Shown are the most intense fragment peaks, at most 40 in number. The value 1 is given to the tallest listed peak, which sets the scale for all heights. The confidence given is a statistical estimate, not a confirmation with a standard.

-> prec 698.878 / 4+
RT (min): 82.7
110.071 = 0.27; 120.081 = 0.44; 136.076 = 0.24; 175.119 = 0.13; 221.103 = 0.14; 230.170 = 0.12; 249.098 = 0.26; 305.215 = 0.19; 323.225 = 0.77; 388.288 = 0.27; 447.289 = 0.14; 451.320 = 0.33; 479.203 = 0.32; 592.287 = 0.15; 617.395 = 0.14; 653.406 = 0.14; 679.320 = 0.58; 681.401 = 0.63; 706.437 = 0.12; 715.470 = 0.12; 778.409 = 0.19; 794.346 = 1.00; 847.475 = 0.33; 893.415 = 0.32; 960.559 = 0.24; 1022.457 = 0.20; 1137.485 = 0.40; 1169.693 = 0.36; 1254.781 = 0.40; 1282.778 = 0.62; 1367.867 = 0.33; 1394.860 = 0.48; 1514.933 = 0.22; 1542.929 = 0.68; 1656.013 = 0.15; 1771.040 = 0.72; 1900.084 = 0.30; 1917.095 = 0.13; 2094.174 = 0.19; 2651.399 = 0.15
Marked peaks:
* 175.119 = y(1)+
* 479.203 = y(4)+
* 592.287 = y(5)+
* 679.320 = y(6)+
* 794.346 = y(7)+
* 893.415 = y(8)+
* 1022.457 = y(9)+
* 1137.485 = y(10)+
* 1169.693 = b(5)+
* 1282.778 = b(6)+
* 1542.929 = b(8)+
* 1656.013 = b(9)+
* 1771.040 = b(10)+
* 1900.084 = b(11)+
* 1254.781 = a(6)+
* 1514.933 = a(8)+
* 617.395 = internal K(tmtpro)PS
* 110.071 = immonium H
* 120.081 = immonium F
* 305.215 = intact tag
Best hit: (tmtpro)-Q(-nh3)HK(tmtpro)PSIIFIDEVDSLC(cam)GSR
Conf.: 65%
Lower-ranked matches: anything else (35%)
Precursor neutral mass: 2791.483 Da

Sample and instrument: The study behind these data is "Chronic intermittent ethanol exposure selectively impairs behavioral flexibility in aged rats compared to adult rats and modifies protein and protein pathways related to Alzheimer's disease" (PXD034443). Taxon: Rattus norvegicus. Digestion was done with trypsin. Instrument = Q Exactive HF.